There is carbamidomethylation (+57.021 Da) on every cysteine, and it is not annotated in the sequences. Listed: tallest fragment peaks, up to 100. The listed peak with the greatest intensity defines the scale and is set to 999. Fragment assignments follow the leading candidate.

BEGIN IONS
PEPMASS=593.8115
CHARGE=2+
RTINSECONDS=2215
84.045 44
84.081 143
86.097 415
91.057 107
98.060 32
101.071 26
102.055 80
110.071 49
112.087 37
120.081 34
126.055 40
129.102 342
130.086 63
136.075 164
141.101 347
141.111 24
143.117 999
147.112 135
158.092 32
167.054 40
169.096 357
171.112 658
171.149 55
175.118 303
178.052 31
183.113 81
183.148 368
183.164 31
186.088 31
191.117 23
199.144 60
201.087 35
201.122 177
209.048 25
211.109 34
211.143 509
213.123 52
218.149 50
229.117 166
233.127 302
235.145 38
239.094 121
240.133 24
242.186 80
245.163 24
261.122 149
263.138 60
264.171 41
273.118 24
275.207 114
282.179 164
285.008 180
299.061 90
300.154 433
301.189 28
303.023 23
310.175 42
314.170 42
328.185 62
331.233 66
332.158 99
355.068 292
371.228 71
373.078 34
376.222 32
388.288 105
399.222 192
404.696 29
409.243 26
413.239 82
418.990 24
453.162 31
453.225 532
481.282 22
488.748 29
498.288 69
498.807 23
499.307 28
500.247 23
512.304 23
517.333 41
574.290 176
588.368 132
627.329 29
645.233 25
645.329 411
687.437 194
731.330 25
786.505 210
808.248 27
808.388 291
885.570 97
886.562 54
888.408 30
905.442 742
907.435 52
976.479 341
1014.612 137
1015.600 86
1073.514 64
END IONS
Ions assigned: 175.118 y1 +R, 574.290 y5, 645.329 y6 +A, 808.388 y7 +Y, 404.696 y7²⁺, 905.442 y8 +P, 453.225 y8²⁺, 976.479 y9 +A, 488.748 y9²⁺, 211.143 b2 +LP, 282.179 b3 +A, 158.092 y1-NH3, 273.118 y2-NH3, 500.247 y4-NH3, 888.408 y8-NH3, 264.171 b3-H2O, 183.148 a2, 332.158 int APY, 84.045 immonium Q-NH3, 86.097 immonium L/I, 101.071 immonium Q, 112.087 immonium R-NH3, 136.075 immonium Y
Candidate: LPAPYAGQVDR
Probability correct: 99%
Modifications: none
Chemical formula: C53H83N15O16
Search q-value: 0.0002
Source protein: Probable inorganic carbon transporter subunit DabA (dabA, A0A0K2GK39)
Protein positions: 363-373
Observed mass: 1185.608 Da
Residues whose order the peaks leave open: L1-P2, G7-D10
Likely co-fragmented peptide: AVEVVVAELKK/2 at m/z 592.86, with 147.112 y1, 171.112 b2, 275.207 y2, 300.154 b3, 388.288 y3, 399.222 b4, 498.288 b5, 517.333 y4, 588.368 y5, 687.437 y6, 786.505 y7, 885.570 y8, 1014.612 y9

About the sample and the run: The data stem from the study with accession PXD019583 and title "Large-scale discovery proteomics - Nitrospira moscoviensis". The sample was obtained from Nitrospira moscoviensis. Enzymatic digestion was performed using trypsin. Spectra from Q Exactive.